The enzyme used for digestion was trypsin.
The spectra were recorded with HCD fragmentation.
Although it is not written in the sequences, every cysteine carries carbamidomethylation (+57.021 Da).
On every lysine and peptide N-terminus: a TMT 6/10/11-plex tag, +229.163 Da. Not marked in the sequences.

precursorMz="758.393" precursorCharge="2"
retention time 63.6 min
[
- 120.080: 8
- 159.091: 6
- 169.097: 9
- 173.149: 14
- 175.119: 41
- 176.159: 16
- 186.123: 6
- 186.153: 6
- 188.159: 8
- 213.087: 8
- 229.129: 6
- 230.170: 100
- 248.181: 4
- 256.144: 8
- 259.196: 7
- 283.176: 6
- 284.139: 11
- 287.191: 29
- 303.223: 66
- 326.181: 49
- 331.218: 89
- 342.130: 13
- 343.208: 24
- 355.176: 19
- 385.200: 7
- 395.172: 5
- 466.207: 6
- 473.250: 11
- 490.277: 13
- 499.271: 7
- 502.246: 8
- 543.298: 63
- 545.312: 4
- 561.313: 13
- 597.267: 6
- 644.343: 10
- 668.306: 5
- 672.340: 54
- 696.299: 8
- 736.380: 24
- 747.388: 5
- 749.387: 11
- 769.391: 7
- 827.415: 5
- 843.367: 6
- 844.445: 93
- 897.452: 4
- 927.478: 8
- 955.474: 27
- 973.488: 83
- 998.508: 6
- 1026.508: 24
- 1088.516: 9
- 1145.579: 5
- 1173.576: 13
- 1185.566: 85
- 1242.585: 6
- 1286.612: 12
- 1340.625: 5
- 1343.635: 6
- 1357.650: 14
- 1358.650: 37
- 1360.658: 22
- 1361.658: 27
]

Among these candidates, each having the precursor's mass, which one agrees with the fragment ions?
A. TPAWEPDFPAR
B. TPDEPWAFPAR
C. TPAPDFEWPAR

Choice B, TPDEPWAFPAR. b and y ions matched in the spectrum: 8 for A, 16 for B and 6 for C.

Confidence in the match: 0.99
Assigned peaks: tag ion = 230.170 | y7 = 844.445 | b1 = 331.218 | y10 = 1185.566 | y8 = 973.488 | a1 = 303.223 | b3 = 543.298 | b4 = 672.340 | y3-NH3 = 326.181 | y1 = 175.119 | b6 = 955.474 | b7 = 1026.508 | y3 = 343.208 | int. PWA = 355.176 | b8 = 1173.576 | y4 = 490.277 | y5 = 561.313 | int. PDE = 342.130 | prec-H2O²⁺ = 749.387 | int. PW = 284.139 | y4-NH3 = 473.250 | a4 = 644.343 | int. PA = 169.097 | y9 = 1088.516 | imm(F) = 120.080 | int. PW-CO = 256.144 | int. PDEPWA = 696.299 | a6 = 927.478 | int. PWAF = 502.246 | int. PD = 213.087 | b5 = 769.391 | y2-NH3 = 229.129 | imm(W) = 159.091 | a7 = 998.508 | a8 = 1145.579 | y7-NH3 = 827.415 | y6 = 747.388